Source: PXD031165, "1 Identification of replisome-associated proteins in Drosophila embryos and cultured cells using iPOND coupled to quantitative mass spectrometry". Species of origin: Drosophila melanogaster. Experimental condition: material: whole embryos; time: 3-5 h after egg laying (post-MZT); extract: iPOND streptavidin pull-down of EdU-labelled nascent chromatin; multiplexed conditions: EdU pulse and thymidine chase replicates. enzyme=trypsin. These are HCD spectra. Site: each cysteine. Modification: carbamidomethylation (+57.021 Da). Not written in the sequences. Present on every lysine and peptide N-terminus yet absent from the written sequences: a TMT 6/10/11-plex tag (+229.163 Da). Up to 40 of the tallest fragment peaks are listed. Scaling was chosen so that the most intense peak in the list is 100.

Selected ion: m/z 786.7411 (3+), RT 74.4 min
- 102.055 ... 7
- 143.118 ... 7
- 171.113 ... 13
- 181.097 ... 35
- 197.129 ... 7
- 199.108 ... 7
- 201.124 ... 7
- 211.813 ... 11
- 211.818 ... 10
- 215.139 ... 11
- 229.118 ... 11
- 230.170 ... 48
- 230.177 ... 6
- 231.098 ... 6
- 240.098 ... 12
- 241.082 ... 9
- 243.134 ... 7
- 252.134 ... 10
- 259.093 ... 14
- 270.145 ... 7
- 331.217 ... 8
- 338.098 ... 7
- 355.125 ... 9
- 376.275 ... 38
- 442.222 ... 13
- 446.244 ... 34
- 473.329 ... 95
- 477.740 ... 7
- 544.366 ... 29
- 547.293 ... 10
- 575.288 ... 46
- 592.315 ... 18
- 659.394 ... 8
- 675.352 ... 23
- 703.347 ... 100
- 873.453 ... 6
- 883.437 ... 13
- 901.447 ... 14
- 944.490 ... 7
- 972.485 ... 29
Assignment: TDEQPTAVEEIEQDAPK (0.99)
Chemical formula: C95[13C]8H166N22[15N]2O38; Monoisotopic mass: 2357.2004 Da; Mass error: +0.5 ppm; Bonds covered: 10 of 16; Precursor neutral mass: 2357.201 Da; Residues the ladder does not order: P5-T6, V8-Q13
Marked peaks:
102.055 imm(E)
143.118 internal-AV-CO
171.113 internal-AV
181.097 internal-PT-H2O
199.108 internal-PT
201.124 internal-VE-CO
215.139 internal-EI-CO
229.118 internal-VE
230.170 tag ion
231.098 internal-EE-CO
241.082 internal-EE-H2O
243.134 internal-EI
252.134 internal-PTA-H2O
259.093 internal-EE
270.145 internal-PTA
331.217 b1+
376.275 y1+
446.244 b2+
473.329 y2+
544.366 y3+
547.293 a3+
575.288 b3+
659.394 y4+
675.352 a4+
703.347 b4+
873.453 a6+
883.437 b6-H2O+
901.447 b6+
944.490 a7+
972.485 b7+